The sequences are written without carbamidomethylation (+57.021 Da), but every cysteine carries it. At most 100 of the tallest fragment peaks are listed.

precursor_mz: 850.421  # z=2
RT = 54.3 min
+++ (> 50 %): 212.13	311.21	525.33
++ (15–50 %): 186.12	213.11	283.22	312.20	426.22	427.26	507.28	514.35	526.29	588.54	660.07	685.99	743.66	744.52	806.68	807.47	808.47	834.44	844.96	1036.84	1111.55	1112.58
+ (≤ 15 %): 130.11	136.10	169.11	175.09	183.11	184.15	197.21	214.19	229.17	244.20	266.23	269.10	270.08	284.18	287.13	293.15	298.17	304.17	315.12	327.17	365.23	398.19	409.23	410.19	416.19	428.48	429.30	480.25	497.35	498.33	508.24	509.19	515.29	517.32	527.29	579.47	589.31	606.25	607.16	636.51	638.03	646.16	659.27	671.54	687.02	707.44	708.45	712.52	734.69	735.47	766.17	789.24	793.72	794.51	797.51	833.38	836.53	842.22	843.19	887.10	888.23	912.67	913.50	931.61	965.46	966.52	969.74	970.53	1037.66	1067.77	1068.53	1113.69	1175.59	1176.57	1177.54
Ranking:
  VDPNVPIEETVGAM(+15.99)GR	0.99
Modifications: oxidation on M14
Backbone bonds with an ion: 7 of 15
Precursor neutral mass: 1698.827 Da
Order not fixed by the main ion series: V1-D2, P3-N4, P6-I7, E9-T10, V11-G15
Peak assignments:
y1	175.09
b2-H2O	197.21
a4	398.19
b4-NH3	409.23
b4	426.22
b4 13C	427.26
a5	497.35
y5 or b5-H2O	507.28
b5	525.33
y6	606.25
y12++	638.03
y7 or a7	707.44
b7	735.47
y14++	743.66
y8	836.53
y9	965.46
y11	1175.59
b11-NH3	1176.57
b11-NH3 13C	1177.54

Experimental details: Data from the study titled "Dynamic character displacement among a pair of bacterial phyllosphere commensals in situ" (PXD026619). Species listed for the study: Rhizobium sp. Leaf68 and Sphingomonas sp. Leaf257. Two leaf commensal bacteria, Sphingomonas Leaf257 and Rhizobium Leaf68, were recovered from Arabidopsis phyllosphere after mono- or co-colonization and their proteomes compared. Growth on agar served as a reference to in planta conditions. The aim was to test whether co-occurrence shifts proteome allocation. The digest was prepared with trypsin. Mass spectrometer Orbitrap Fusion, fragmentation HCD. Fragment masses are of low resolution, good to about 0.5 m/z.